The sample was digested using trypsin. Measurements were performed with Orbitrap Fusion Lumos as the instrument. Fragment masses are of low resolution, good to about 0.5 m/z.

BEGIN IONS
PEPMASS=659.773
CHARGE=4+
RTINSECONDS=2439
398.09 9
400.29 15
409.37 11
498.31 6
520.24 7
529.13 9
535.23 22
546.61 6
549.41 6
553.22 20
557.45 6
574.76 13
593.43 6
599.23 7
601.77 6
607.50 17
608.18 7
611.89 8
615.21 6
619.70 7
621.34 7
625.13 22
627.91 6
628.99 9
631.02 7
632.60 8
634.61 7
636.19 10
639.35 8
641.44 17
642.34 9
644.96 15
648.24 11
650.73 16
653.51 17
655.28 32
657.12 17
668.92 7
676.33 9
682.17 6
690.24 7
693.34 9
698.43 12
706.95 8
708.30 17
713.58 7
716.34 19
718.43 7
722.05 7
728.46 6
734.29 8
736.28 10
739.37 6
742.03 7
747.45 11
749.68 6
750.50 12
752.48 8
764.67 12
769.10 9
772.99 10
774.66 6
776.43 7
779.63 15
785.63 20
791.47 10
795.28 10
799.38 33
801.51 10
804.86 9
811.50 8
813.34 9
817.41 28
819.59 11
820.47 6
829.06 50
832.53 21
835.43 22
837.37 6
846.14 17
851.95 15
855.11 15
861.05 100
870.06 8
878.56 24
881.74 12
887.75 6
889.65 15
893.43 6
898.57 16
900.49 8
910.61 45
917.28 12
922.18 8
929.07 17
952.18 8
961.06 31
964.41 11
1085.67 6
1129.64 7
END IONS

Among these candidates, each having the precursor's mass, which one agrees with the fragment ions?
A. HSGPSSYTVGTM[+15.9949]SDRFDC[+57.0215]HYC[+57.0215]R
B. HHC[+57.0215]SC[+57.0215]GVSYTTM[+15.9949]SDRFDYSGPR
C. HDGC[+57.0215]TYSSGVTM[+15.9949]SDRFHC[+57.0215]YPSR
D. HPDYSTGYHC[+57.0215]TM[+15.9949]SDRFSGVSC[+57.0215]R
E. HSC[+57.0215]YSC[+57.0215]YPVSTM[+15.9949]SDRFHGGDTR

The answer is A, HSGPSSYTVGTM[+15.9949]SDRFDC[+57.0215]HYC[+57.0215]R. b and y ions matched to peaks: 19 for A, 9 for B, 12 for C, 3 for D and 12 for E.

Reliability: near certain
Peak annotations: 409.37 (b8(2+)), 498.31 (y3), 535.23 (b6-H2O), 553.22 (b6), 607.50 (y8(2+) or y14(3+)), 716.34 (b7), 795.28 (y5), 799.38 (b8-H2O), 817.41 (b8), 832.53 (y12(2+)), 861.05 (y13(2+)), 910.61 (y14(2+) or y6), 961.06 (y15(2+)), 1129.64 (y18(2+))